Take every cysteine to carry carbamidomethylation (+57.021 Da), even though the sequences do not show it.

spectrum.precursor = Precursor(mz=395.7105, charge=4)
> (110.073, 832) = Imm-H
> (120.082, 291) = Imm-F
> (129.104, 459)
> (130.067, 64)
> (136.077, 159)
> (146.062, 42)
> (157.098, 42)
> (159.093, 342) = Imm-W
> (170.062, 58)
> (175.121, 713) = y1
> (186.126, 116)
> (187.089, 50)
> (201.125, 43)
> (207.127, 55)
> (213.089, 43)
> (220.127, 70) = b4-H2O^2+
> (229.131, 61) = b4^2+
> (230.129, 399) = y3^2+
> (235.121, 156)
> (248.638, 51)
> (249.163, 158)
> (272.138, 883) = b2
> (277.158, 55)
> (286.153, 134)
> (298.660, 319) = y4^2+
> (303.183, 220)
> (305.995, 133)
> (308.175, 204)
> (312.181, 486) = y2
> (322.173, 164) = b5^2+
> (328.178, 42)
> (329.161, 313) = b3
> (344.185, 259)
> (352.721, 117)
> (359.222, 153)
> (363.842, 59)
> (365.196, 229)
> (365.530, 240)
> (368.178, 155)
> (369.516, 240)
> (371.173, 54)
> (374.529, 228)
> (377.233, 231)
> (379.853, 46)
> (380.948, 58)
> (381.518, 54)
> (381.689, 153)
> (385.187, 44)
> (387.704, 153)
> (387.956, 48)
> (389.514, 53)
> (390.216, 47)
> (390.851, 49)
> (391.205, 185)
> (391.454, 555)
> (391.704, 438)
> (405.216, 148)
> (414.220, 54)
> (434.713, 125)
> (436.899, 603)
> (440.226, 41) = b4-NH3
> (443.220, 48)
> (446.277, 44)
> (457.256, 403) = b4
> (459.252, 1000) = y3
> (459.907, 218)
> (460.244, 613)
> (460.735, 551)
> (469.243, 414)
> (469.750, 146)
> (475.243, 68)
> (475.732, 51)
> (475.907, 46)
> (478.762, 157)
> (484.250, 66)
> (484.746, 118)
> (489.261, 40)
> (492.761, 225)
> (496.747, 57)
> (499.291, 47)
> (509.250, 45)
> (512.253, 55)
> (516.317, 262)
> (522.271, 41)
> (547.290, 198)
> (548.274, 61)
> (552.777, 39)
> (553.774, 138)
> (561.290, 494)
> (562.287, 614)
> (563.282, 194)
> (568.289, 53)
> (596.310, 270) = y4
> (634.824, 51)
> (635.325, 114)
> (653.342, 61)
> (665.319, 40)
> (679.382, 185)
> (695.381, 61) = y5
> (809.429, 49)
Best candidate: RDGKWQIVHFHR as its M+1 isotope
Confidence in the match: medium
Alternatives: RDGKWQ[Deamidated]IVHFHR, very low
The extra dalton could be deamidation or an isotope peak.
Protein's organism: Homo sapiens | Precursor neutral mass: 1578.813 Da (M+1 peak)

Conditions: Species: Homo sapiens. Peptides were generated by digestion with trypsin. Fragmentation = HCD.